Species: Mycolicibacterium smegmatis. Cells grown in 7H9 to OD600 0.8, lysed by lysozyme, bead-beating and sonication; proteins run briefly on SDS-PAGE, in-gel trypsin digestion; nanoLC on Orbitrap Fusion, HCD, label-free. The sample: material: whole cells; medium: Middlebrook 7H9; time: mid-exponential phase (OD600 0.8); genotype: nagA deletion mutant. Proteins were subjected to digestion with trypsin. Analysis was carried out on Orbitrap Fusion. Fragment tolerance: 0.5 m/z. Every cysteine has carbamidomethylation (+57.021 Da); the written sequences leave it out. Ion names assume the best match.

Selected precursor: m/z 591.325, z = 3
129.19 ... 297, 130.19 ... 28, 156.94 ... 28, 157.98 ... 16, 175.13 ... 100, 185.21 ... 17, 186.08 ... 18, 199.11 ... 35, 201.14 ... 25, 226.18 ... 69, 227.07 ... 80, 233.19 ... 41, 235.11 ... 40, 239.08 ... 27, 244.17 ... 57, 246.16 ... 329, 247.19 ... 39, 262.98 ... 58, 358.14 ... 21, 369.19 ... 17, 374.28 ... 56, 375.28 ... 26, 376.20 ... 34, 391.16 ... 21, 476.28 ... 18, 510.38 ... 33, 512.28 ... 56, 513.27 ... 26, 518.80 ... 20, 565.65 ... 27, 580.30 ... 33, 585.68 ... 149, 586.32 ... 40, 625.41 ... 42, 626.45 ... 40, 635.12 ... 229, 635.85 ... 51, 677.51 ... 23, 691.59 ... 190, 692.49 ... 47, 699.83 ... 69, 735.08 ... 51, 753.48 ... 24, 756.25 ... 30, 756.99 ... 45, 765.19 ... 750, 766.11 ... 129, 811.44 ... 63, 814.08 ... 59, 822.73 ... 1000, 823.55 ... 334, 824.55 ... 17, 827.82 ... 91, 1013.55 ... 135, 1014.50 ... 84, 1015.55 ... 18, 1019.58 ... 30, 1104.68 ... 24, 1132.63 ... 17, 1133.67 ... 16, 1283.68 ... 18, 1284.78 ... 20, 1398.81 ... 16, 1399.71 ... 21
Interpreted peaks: [(175.13, "y1"), (226.18, "b2-H2O"), (227.07, "b2-NH3"), (244.17, "b2"), (246.16, "y2"), (358.14, "y3-NH3"), (374.28, "b3-NH3"), (391.16, "b3"), (512.28, "y4"), (513.27, "y4 isotope"), (586.32, "b5-NH3"), (625.41, "y5"), (635.12, "y10^2"), (691.59, "y11^2"), (753.48, "y6"), (765.19, "y12^2"), (822.73, "y13^2"), (1013.55, "y8"), (1014.50, "y8 isotope"), (1019.58, "b8")]
Interpretation: KDFIVRPYQIHEAR
Posterior probability: 99%
Modified residues: none | Share of listed intensity explained: 60% | Bonds covered: 10 of 13 | Species: Mycolicibacterium smegmatis | Observed mass: 1770.953 Da